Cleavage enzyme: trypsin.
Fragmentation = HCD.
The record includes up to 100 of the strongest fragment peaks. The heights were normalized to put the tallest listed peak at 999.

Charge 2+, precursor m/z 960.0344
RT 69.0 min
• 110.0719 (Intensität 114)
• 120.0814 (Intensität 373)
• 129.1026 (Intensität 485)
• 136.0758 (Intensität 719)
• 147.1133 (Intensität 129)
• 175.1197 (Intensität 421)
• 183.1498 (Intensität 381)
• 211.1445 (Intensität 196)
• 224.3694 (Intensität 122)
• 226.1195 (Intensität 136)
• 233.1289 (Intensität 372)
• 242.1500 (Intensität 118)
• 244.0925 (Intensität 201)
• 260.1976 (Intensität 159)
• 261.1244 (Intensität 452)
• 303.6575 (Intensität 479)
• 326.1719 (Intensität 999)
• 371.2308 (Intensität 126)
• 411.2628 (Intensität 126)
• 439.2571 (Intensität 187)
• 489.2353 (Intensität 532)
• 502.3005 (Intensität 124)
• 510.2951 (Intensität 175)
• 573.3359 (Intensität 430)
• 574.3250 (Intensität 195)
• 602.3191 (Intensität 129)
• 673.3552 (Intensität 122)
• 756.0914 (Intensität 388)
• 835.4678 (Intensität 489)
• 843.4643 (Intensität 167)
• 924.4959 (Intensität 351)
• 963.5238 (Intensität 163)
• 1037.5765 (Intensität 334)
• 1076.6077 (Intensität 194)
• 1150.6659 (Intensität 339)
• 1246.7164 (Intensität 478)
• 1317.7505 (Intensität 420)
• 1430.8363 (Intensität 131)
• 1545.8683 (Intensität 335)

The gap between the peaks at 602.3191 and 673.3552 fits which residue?
Subtraction gives 71.0361, which matches the residue mass of alanine (A) (71.0371).

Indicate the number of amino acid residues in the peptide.
Peptide length = 17 residues.

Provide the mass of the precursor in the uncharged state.
In daltons, 1918.054, from (m/z − 1.00728) × 2.

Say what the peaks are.
147.11 y1 | 260.20 y2 | 502.30 y4 | 573.34 y5 | 835.47 y7 | 963.52 y8 | 1076.61 y9 | 1246.72 y11 | 1317.75 y12 | 1430.84 y13 | 1545.87 y14 | 261.12 b2 | 489.24 b4 | 602.32 b5 | 673.36 b6 | 843.46 b8 | 129.10 y1-H2O | 371.23 y3-NH3 | 233.13 a2 | 574.33 a5 | 183.15 PI-CO internal | 211.14 PI internal | 242.15 LQ internal | 326.17 PID internal | 439.26 PIDL internal | 510.30 PIDLA internal | 136.08 imm. Y

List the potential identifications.
* YPIDLAGLLQYVANQLK (prob. 99%)

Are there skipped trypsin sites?
No, none.

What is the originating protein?
THO complex subunit 2 (THOC2, Q8NI27, Homo sapiens), residues 653 to 669.

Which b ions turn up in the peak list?
b2, b4, b5, b6 and b8.